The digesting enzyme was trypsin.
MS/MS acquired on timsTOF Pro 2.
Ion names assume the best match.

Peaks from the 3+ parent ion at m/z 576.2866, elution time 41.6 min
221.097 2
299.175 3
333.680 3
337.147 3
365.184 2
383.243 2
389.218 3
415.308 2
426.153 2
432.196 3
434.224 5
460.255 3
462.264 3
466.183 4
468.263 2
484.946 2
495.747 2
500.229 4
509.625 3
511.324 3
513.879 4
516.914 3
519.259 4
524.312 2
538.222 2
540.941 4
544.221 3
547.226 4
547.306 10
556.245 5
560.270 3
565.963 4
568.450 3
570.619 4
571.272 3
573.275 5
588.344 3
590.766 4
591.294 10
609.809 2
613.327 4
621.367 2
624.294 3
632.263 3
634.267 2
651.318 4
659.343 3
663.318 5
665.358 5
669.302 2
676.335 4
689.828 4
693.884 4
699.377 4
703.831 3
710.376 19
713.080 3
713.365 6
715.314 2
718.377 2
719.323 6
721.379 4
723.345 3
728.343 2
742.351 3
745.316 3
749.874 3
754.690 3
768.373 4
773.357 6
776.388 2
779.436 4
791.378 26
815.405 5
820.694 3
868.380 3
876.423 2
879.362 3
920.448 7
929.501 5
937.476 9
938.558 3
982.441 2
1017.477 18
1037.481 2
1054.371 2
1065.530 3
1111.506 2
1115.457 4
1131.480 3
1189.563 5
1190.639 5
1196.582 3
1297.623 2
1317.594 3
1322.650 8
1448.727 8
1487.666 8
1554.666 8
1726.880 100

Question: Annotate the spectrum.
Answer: 434.224 y4, 547.306 y5, 791.378 y7, 1017.477 y9, 1317.594 y12, 723.345 y13^2, 815.405 y15^2, 710.376 b7, 1065.530 b10, 590.766 b11^2, 773.357 y7-H2O, 500.229 y9-H2O^2, 570.619 p-NH3^3

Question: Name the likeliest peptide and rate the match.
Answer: PALKEGNPEEDLTADK
P(correct): 99%
Next best: none close

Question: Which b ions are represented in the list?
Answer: b7, b10 and b11.

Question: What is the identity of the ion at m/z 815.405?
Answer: m/z 815.405 is y15^2: the last 15 residues (ALKEGNPEEDLTADK), charge 2+.

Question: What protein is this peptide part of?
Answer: Macrophage-capping protein (CAPG, P40121), residues 228 to 243.

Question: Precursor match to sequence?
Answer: m/z calculated: 576.2880. Resulting error: -2.4 ppm.